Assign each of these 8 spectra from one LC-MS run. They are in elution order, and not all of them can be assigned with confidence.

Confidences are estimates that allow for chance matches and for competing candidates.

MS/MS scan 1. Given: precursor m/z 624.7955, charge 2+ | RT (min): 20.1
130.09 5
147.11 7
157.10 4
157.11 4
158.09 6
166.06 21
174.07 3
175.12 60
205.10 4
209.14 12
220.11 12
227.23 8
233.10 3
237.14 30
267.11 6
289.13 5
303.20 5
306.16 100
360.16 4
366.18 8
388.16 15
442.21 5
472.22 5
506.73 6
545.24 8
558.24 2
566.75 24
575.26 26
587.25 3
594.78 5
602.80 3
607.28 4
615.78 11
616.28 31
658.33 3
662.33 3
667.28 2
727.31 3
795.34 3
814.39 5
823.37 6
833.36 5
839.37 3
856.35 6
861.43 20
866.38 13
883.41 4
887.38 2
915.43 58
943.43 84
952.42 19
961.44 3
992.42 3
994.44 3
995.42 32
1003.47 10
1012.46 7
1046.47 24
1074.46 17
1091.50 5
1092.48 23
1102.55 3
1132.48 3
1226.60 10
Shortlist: {"VHEAQVQEMR + a sodium ion in place of a proton (+21.982 Da) (site open)": "90%"}
Fragment annotation: 157.11: y1-H2O; 158.09: y1-NH3; 175.12: y1; 209.14: a2; 237.14: b2; 289.13: y2-NH3; 306.16: y2; 360.16: a3; 388.16: b3; 472.22: b8++; 506.73: y8++; 566.75: y9-NH3++; 575.26: y9++; 587.25: b5; 616.28: p-NH3++; 662.33: y5; 814.39: b7; 861.43: y7; 915.43: a8; 943.43: b8; 994.44: y8-H2O; 995.42: y8-NH3; 1012.46: y8; 1132.48: y9-NH3

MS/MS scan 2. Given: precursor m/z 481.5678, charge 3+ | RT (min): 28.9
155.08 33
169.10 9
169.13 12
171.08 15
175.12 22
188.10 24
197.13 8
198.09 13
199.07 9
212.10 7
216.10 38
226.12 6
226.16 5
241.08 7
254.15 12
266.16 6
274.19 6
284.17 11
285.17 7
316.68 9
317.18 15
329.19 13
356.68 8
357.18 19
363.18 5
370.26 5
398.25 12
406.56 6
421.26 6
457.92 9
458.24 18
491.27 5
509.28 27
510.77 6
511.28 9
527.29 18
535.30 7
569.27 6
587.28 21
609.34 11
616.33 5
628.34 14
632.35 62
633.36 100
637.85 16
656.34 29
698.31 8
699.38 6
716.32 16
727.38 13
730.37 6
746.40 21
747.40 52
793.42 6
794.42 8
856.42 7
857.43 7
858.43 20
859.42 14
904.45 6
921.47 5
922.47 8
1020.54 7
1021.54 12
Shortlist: {"RQLEEAEEEAT[Dehydrated]R": "85%", "RQLEEAEEE[Dehydrated]ATR": "5%"}
Fragment annotation under the best match: 175.12: y1; 285.17: b2; 329.19: y3; 370.26: a3; 398.25: b3; 458.24: y4; 509.28: b4-H2O; 527.29: b4; 569.27: y5-H2O; 587.28: y5; 628.34: a5; 656.34: b5; 698.31: y6-H2O; 699.38: a6; 716.32: y6; 727.38: b6; 856.42: b7

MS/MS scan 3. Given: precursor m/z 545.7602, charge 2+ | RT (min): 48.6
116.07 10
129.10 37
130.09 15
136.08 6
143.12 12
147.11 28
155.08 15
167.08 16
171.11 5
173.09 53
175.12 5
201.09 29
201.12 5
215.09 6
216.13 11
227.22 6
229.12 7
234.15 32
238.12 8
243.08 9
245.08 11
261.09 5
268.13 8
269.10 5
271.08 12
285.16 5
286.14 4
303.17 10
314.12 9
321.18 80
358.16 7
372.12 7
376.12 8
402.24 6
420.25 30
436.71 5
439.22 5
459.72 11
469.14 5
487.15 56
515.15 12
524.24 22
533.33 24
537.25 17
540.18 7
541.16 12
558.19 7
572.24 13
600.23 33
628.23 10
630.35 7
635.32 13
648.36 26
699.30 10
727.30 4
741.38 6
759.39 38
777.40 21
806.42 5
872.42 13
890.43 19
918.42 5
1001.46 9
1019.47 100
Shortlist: {"AEME[Dehydrated]DLVSSK": "75%", "AEMED[Dehydrated]LVSSK": "10%"}
Fragment annotation under the best match: 129.10: y1-H2O; 130.09: y1-NH3; 147.11: y1; 173.09: a2; 201.09: b2; 201.12: int DL-CO; 215.09: int ME[Dehydrated]-CO; 216.13: y2-H2O; 229.12: int DL; 234.15: y2; 243.08: int ME[Dehydrated]; 261.09: int EM; 303.17: y3-H2O; 314.12: b3-H2O; 321.18: y3; 372.12: int EME[Dehydrated]; 402.24: y4-H2O; 420.25: y4; 436.71: y8-H2O++; 439.22: int E[Dehydrated]DLV; 487.15: int EME[Dehydrated]D; 533.33: y5; 537.25: p-NH3++; 540.18: b5-H2O; 558.19: b5; 630.35: y6-H2O; 648.36: y6; 741.38: y7-H2O; 759.39: y7; 872.42: y8-H2O; 890.43: y8; 1001.46: y9-H2O; 1019.47: y9

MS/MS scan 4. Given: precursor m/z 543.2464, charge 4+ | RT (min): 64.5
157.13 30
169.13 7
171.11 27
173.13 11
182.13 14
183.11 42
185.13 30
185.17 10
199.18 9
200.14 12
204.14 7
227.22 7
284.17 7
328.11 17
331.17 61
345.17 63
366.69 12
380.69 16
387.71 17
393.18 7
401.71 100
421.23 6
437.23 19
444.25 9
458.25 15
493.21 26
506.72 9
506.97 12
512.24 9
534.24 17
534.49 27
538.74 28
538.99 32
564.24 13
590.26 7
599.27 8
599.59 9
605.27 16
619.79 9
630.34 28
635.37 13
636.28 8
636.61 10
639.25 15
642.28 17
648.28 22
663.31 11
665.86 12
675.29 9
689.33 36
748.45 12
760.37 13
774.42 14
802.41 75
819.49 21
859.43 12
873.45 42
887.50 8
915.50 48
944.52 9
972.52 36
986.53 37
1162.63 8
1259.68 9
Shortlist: unknown

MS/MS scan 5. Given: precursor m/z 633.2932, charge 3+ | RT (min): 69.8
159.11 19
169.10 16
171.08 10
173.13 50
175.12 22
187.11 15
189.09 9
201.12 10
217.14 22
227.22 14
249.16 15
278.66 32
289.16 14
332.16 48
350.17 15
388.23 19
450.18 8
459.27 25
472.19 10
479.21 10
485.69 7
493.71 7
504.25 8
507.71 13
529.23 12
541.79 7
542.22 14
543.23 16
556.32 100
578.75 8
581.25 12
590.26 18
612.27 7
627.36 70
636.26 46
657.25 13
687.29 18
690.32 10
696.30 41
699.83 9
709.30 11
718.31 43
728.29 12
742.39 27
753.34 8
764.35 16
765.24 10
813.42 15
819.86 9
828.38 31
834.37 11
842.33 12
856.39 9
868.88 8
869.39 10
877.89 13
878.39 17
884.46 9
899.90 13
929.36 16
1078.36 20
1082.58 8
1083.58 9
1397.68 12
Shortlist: {"VSYIPDETAAADAPAVGGR + a calcium ion in place of two protons (+37.947 Da) (site open)": "90%"}
Fragment annotation: 159.11: a2; 169.10: b2-H2O; 175.12: y1; 187.11: b2; 278.66: y6++; 289.16: y3; 332.16: b3-H2O; 350.17: b3; 388.23: y4; 459.27: y5; 556.32: y6; 627.36: y7; 709.30: y15-H2O++; 718.31: y15++; 742.39: y8; 813.42: y9; 842.33: b7; 856.39: y17++; 884.46: y10; 899.90: y18++

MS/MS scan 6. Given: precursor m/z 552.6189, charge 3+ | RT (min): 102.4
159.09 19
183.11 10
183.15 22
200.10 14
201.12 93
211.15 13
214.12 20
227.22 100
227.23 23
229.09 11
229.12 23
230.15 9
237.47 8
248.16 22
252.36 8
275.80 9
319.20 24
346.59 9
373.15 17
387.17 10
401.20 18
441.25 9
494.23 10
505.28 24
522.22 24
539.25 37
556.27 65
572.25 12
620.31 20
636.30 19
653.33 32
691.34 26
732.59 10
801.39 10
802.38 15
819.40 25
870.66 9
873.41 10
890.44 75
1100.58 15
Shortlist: {"N[Deamidated]LVNNPLAQADWATK": "75%", "NLVNN[Deamidated]PLAQADWATK": "15%"}
Fragment annotation under the best match: 159.09: Imm-W; 183.15: int PL-CO; 200.10: int AQ; 201.12: a2; 211.15: int PL; 214.12: int VN; 229.09: int NN; 229.12: b2; 230.15: y2-H2O; 248.16: y2; 319.20: y3; 373.15: int ADW; 401.20: y7-H2O++; 441.25: int LVNN; 505.28: y4; 539.25: b5-NH3; 556.27: b5; 620.31: y5; 636.30: b6-NH3; 653.33: b6; 691.34: y6; 801.39: y7-H2O; 802.38: y7-NH3; 819.40: y7; 873.41: y8-NH3; 890.44: y8; 1100.58: y10

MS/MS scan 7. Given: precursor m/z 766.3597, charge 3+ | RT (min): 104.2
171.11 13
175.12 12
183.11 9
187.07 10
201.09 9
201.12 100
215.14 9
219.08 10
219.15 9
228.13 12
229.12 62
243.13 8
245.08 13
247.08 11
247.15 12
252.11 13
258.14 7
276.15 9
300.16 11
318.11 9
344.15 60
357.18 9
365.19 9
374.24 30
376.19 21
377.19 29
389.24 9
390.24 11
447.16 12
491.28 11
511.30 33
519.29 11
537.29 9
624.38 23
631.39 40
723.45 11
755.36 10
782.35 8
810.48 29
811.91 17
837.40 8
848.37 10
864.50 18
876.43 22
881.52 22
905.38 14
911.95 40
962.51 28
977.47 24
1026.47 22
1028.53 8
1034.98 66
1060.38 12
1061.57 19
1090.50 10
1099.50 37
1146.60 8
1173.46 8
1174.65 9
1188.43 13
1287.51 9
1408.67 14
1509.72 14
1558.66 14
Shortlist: {"VEDMAELTC[Methylthio]LNEASVLHNLK, carrying a sodium ion in place of a proton (+21.982 Da) at an undetermined site": "40%", "other": "60%"}
Fragment annotation: 201.09: int AE; 201.12: a2; 215.14: int LT; 219.08: int DM-CO; 228.13: int LN; 229.12: b2; 243.13: int EL; 245.08: int ED; 247.08: int DM; 252.11: int HN; 258.14: int ASV; 318.11: int DMA; 344.15: b3; 365.19: int LHN; 374.24: y3; 447.16: int EDMA; 511.30: y4; 624.38: y5; 723.45: y6; 755.36: y13++; 810.48: y7; 811.91: y14++; 864.50: y8-NH3; 876.43: y15++; 881.52: y8; 911.95: y16++; 977.47: y17++; 1026.47: y18-NH3++; 1034.98: y18++; 1090.50: y19-H2O++; 1099.50: y19++; 1146.60: y10; 1408.67: y12; 1509.72: y13

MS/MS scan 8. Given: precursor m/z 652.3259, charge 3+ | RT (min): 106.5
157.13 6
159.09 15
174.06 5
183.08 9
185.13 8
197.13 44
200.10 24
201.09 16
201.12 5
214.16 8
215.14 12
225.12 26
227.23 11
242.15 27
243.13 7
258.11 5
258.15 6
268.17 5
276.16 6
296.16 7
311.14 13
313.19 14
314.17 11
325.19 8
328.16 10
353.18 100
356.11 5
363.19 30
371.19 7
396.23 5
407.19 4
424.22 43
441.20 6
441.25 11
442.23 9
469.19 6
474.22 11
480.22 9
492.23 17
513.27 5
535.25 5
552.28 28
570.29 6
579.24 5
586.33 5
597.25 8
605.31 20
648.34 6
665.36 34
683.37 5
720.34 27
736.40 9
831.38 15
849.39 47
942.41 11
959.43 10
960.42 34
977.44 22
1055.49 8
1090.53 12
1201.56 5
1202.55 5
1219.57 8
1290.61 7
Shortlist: no peptide assigned

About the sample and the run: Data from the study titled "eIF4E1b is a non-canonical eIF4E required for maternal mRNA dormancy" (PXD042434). The sample was taken from Danio rerio. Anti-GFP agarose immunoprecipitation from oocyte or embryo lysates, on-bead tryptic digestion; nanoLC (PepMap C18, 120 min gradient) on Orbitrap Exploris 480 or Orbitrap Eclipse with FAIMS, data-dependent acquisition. Digestion was done with trypsin. Fragmentation was carried out by HCD.